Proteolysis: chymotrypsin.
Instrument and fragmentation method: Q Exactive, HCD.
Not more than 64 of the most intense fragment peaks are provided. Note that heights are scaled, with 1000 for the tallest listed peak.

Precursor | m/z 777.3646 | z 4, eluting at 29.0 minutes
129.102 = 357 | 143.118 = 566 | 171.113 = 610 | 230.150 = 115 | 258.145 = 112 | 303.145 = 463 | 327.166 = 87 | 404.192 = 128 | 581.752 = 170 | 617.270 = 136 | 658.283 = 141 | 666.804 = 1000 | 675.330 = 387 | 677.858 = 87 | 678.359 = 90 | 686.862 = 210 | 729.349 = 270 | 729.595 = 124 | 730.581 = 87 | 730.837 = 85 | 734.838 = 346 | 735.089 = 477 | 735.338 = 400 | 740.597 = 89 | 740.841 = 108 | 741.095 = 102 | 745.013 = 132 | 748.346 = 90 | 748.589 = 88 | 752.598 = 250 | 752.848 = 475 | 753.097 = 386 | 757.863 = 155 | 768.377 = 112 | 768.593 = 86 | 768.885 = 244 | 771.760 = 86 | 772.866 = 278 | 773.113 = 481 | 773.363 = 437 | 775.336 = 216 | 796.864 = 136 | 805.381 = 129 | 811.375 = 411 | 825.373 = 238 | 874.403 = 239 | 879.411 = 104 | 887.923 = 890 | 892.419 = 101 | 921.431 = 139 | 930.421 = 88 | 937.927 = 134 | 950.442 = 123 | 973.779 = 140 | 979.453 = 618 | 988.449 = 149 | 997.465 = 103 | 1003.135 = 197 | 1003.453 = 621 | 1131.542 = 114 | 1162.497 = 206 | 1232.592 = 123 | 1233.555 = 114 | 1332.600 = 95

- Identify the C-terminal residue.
  Phenylalanine, i.e. F.

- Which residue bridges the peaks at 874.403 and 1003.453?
  That is a gap of 129.050, so it matches glutamate (E) (residue mass 129.043).

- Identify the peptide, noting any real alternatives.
  VASSSKDERQEDPYGPQTKEVNEQTHF
Probability: 99%

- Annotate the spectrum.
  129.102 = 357 ? | 143.118 = 566 a_2 | 171.113 = 610 b_2 | 230.150 = 115 a_3 | 258.145 = 112 b_3 | 303.145 = 463 y_2 | 327.166 = 87 b_4-18 | 404.192 = 128 y_3 | 581.752 = 170 ? | 617.270 = 136 ? | 658.283 = 141 ? | 666.804 = 1000 b_12^2+ | 675.330 = 387 b_7 | 677.858 = 87 ? | 678.359 = 90 ? | 686.862 = 210 ? | 729.349 = 270 y_12^2+ | 729.595 = 124 ? | 730.581 = 87 ? | 730.837 = 85 ? | 734.838 = 346 y_25^4+ | 735.089 = 477 y_25^4+ iso1 | 735.338 = 400 y_25^4+ iso2 | 740.597 = 89 ? | 740.841 = 108 ? | 741.095 = 102 ? | 745.013 = 132 b_20^3+ | 748.346 = 90 ? | 748.589 = 88 ? | 752.598 = 250 y_26^4+ | 752.848 = 475 y_26^4+ iso1 | 753.097 = 386 y_26^4+ iso2 | 757.863 = 155 y_13^2+ | 768.377 = 112 ? | 768.593 = 86 ? | 768.885 = 244 ? | 771.760 = 86 ? | 772.866 = 278 p-18^4+ | 773.113 = 481 p-17^4+ | 773.363 = 437 p-17^4+ iso1 | 775.336 = 216 y_6 | 796.864 = 136 b_14^2+ | 805.381 = 129 ? | 811.375 = 411 y_20^3+ | 825.373 = 238 b_15^2+ | 874.403 = 239 y_7 | 879.411 = 104 y_15-17^2+ | 887.923 = 890 y_15^2+ | 892.419 = 101 y_22^3+ | 921.431 = 139 y_23^3+ | 930.421 = 88 ? | 937.927 = 134 b_17^2+ | 950.442 = 123 y_24^3+ | 973.779 = 140 ? | 979.453 = 618 y_25^3+ | 988.449 = 149 b_18^2+ | 997.465 = 103 ? | 1003.135 = 197 y_26^3+ | 1003.453 = 621 y_8 | 1131.542 = 114 y_9 | 1162.497 = 206 ? | 1232.592 = 123 y_10 | 1233.555 = 114 ? | 1332.600 = 95 b_12